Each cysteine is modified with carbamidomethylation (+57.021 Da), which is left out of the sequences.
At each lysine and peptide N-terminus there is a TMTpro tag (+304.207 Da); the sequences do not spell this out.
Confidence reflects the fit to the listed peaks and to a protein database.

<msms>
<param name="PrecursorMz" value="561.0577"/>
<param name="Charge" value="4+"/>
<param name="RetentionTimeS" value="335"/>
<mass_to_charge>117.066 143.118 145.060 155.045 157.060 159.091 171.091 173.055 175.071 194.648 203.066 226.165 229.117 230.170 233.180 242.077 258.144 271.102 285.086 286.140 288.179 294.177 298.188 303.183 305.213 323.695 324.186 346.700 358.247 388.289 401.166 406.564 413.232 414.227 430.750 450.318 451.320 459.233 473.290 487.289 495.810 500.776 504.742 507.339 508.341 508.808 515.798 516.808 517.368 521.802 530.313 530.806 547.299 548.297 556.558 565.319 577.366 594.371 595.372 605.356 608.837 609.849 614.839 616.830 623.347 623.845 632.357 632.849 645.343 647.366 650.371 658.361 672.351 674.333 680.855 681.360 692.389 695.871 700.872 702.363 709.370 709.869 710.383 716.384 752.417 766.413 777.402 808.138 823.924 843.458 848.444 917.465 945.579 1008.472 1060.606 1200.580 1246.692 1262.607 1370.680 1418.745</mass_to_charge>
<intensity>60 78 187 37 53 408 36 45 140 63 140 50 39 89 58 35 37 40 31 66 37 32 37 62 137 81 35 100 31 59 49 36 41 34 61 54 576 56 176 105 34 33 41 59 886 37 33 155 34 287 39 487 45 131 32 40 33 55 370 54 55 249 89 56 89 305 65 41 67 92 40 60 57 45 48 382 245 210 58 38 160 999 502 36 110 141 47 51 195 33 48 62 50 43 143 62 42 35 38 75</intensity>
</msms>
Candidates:
- NRPTSISWDGLDSGK (confidence 99%)
Calculated monoisotopic mass: 2240.2046 Da
Matched intensity: 61%
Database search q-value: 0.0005
Order not fixed by the main ion series: N1-R2, P3-S5
Ion assignments:
- 117.07: int SG-CO
- 145.06: int SG
- 159.09: imm(W)
- 173.06: int DG
- 175.07: int DS-CO
- 203.07: int DS
- 226.17: y1^2
- 229.12: int LD
- 286.14: int PTS
- 288.18: b2^2
- 298.19: y3^2
- 305.21: intact tag
- 346.70: y4-H2O^2
- 401.17: int DGLD
- 430.75: b5^2
- 451.32: y1
- 487.29: b6^2
- 508.34: y2
- 521.80: b7-H2O^2
- 530.81: b7^2
- 556.56: prec-H2O^4
- 577.37: y3-H2O
- 595.37: y3
- 614.84: b8-H2O^2
- 623.85: b8^2
- 672.35: b9-H2O^2
- 681.36: b9^2
- 692.39: y4-H2O
- 700.87: b10-H2O^2
- 709.87: b10^2
- 766.41: b11^2
- 823.92: b12^2
- 843.46: b5-NH3
- 1060.61: b7
- 1246.69: b8
- 1418.75: b10

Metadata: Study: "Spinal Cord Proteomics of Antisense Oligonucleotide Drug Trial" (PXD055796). Taxonomy: Homo sapiens. The peptides result from digestion with trypsin. MS2 spectra: HCD, acquired on Orbitrap Astral.